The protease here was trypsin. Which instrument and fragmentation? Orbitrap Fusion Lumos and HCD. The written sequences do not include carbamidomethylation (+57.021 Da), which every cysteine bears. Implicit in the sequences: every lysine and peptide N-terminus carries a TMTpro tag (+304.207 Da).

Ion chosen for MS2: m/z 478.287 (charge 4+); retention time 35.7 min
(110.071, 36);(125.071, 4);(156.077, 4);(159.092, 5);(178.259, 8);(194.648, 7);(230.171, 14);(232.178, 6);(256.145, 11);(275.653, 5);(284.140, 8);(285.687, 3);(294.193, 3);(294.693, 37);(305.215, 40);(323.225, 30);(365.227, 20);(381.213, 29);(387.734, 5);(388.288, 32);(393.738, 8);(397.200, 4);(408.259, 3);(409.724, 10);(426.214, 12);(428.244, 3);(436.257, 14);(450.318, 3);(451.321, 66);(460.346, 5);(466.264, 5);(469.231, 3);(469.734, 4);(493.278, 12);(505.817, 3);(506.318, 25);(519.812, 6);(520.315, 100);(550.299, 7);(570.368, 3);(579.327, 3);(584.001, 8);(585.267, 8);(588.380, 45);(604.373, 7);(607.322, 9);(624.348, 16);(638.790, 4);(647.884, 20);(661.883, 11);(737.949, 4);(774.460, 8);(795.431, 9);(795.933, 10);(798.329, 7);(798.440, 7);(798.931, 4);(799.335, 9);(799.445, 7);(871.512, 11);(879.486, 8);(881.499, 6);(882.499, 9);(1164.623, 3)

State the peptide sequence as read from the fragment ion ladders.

Precursor at m/z 478.287 and 4+, hence neutral mass 1909.119 Da.

y ladder (C-terminus first), start = water + proton (19.018):
y1 451.321: +432.303 = K(+304.21)
y2 588.380: +137.059 = H
y3 774.460: +186.080 = W
y4 871.512: +97.052 = P
Last y ion to whole peptide (MH+): 1038.61 = a stretch that the mass alone does not identify

b ions in order from the N-terminus, measured from a proton (1.007):
b1 436.257: +435.250 = M with the terminal +304.21
b2 493.278: +57.021 = G
b3 550.299: +57.021 = G
b4 607.322: +57.023 = G

Joining the ladders at b 607.322 and y 871.512: 432.30 = K(+304.21)

This spectrum was matched to MGGGKPWHK, which has a computed mass of 1909.118 Da.

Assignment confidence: 0.99
Fragment ions: 110.071 -> imm. H; 159.092 -> imm. W; 256.145 -> internal PW-CO; 284.140 -> internal PW; 294.693 -> y2++; 305.215 -> whole tag; 387.734 -> y3++; 408.259 -> a1; 436.257 -> b1; 451.321 -> y1; 493.278 -> b2; 520.315 -> b5++; 550.299 -> b3; 570.368 -> y2-H2O; 579.327 -> a4; 588.380 -> y2; 604.373 -> internal GGGK; 607.322 -> b4; 661.883 -> b7++; 737.949 -> y8++; 774.460 -> y3; 871.512 -> y4